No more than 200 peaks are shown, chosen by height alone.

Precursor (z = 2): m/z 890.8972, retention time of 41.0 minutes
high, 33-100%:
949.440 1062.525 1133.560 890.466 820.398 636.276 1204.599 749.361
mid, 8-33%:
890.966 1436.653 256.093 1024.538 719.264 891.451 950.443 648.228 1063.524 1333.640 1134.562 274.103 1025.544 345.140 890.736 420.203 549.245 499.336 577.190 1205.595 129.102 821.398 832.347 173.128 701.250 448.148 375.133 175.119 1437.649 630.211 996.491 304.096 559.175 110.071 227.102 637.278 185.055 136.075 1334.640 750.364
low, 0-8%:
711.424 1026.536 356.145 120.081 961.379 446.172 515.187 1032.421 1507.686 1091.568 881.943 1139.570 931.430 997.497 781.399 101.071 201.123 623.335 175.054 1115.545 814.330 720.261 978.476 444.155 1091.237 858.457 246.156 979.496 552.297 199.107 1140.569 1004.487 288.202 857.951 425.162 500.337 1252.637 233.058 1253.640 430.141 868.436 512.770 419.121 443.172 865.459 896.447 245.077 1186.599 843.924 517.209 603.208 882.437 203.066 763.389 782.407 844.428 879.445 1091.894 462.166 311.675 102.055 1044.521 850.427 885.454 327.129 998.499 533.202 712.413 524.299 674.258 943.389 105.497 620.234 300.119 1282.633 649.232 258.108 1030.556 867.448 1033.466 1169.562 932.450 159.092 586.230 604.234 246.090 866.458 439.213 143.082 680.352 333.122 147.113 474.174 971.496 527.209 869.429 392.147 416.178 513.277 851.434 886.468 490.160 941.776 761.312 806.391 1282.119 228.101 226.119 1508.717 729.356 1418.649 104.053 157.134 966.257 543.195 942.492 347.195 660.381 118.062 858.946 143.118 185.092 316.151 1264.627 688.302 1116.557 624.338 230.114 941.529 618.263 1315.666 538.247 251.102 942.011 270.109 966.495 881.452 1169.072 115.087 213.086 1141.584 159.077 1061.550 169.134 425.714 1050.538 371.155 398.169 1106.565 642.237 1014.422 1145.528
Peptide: DSAACEAALEALSEC[Propionamide]AR
Reliability: probable
Elemental formula: C70H117N21O29S2
Mass error: +1.7 ppm
Matched intensity: 59%
Backbone bonds with an ion: 15 of 16
From protein: methylmalonyl-CoA mutase (Amuc_1983, B2UNS8)
Location: 495-511
Organism: Akkermansia muciniphila
Neutral mass: 1779.780 Da
Order not fixed by the main ion series: D1-S2
Matched peaks: y8 at 949.44, y9 at 1062.53, y10 at 1133.56, y7 at 820.40, y5 at 636.28, y11 at 1204.60, y6 at 749.36, y13 at 1436.65, b3-H2O at 256.09, b8 at 719.26, y8 M+1 at 950.44, b7 at 648.23, y9 M+1 at 1063.52, y12 at 1333.64, y10 M+1 at 1134.56, b3 at 274.10, b4 at 345.14, y3 at 420.20, y4 at 549.25, b6 at 577.19, y11 M+1 at 1205.60, y7 M+1 at 821.40, b9 at 832.35, LS-CO internal at 173.13, b8-H2O at 701.25, b5 at 448.15, EC[Propionamide]A internal at 375.13, y1 at 175.12, y13 M+1 at 1437.65, EC[Propionamide] internal at 304.10, y5 M+1 at 637.28, b2-H2O at 185.06, y12 M+1 at 1334.64, y6 M+1 at 750.36, b11 at 1032.42, y14 at 1507.69, y8-H2O at 931.43, LS internal at 201.12, AC internal at 175.05, y10-H2O at 1115.55, b8 M+1 at 720.26, y2 at 246.16, CE internal at 233.06, b5-H2O at 430.14, b2 at 203.07, SEC[Propionamide]A internal at 462.17, immonium E at 102.06, y9-H2O at 1044.52, b4-H2O at 327.13, b10-H2O at 943.39, a7 at 620.23, b7 M+1 at 649.23, C[Propionamide]A internal at 246.09, AA internal at 143.08, SAAC internal at 333.12, y13-H2O at 1418.65, y10-H2O M+1 at 1116.56, SAA internal at 230.11, y5-H2O at 618.26, AA-CO internal at 115.09, SA internal at 159.08, b11-H2O at 1014.42

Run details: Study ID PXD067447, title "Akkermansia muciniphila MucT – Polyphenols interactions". In terms of species, the sample is from Akkermansia muciniphila ATCC BAA-835. Digestion enzyme: trypsin. Acquisition details: instrument Orbitrap Exploris 480, fragmentation HCD.